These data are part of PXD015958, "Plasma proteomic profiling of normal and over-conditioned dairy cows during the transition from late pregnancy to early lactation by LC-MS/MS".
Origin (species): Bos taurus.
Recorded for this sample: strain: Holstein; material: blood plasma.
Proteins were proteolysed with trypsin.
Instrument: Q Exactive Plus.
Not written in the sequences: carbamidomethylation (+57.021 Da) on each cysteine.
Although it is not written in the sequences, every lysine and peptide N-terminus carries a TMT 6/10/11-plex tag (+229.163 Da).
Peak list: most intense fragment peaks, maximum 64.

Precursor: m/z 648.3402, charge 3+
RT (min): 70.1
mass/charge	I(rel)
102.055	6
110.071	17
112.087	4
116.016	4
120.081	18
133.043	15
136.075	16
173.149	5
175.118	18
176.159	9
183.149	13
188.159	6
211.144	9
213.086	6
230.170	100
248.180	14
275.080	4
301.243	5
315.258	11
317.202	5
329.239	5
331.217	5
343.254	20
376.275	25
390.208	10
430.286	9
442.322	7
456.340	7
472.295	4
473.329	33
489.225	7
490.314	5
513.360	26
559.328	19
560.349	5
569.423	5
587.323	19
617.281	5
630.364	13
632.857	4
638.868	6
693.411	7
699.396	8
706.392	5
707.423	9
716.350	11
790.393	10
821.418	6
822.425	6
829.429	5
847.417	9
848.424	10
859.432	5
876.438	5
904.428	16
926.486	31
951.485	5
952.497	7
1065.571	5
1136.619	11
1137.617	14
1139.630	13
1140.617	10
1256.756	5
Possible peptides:
  TVEACNLPIVQGPCR [almost certain, 99%]
Modified residues: only the fixed ones; Matched intensity: 35%; Bond coverage: 11 of 14
Peak labels: 175.118 [y1], 489.225 [y4], 617.281 [y5], 716.350 [y6], 829.429 [y7], 926.486 [y8], 331.217 [b1], 430.286 [b2], 559.328 [b3], 630.364 [b4], 790.393 [b5], 102.055 [imm(E)], 112.087 [imm(R-NH3)], 133.043 [imm(C(cam))], 230.170 [whole tag]